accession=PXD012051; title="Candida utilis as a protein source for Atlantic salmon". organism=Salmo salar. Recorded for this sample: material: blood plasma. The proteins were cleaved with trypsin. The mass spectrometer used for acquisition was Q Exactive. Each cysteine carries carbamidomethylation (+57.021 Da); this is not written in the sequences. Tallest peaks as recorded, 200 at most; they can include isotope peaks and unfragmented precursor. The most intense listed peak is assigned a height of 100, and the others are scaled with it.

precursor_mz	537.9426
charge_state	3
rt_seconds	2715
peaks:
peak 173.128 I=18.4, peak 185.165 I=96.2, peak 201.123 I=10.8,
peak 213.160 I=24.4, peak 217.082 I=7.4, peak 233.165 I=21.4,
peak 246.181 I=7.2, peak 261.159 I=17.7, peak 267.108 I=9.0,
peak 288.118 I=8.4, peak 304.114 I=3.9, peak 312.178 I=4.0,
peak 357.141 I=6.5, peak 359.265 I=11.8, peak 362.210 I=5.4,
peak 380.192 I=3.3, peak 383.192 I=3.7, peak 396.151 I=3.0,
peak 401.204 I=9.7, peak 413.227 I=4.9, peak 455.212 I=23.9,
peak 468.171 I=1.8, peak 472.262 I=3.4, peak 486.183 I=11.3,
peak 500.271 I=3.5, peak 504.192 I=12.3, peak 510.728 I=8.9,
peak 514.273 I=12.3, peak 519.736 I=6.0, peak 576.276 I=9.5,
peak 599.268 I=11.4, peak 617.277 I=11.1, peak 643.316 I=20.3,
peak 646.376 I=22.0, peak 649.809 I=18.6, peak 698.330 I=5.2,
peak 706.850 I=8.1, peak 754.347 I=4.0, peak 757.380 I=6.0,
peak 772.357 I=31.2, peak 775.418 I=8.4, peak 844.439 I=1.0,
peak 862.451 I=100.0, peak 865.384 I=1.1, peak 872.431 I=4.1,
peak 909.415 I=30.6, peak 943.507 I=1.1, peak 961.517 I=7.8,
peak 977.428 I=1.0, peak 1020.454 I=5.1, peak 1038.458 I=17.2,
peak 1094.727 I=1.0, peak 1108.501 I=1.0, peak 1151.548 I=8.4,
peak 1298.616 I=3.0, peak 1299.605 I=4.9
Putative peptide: VTLFLEHEETTHR
ID confidence: 99%
Modified residues: none | Formula: C71H110N20O23 | Mass error: +0.4 ppm | Explained intensity: 35% | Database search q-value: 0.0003 | Order not shown by the fragments: V1-T2, H12-R13
Fragment annotation:
- y2, 312.178
- y3, 413.227
- y4, 514.273
- y5, 643.316
- y6, 772.357
- y7, 909.415
- y7^2, 455.212
- y8, 1038.458
- y8^2, 519.736
- y9, 1151.548
- y9^2, 576.276
- y10, 1298.616
- y10^2, 649.809
- b2, 201.123
- y6-18, 754.347
- y8-18, 1020.454
- y8-18^2, 510.728
- a2, 173.128
- internal-TLF, 362.210
- internal-LEH, 380.192
- internal-EHE, 396.151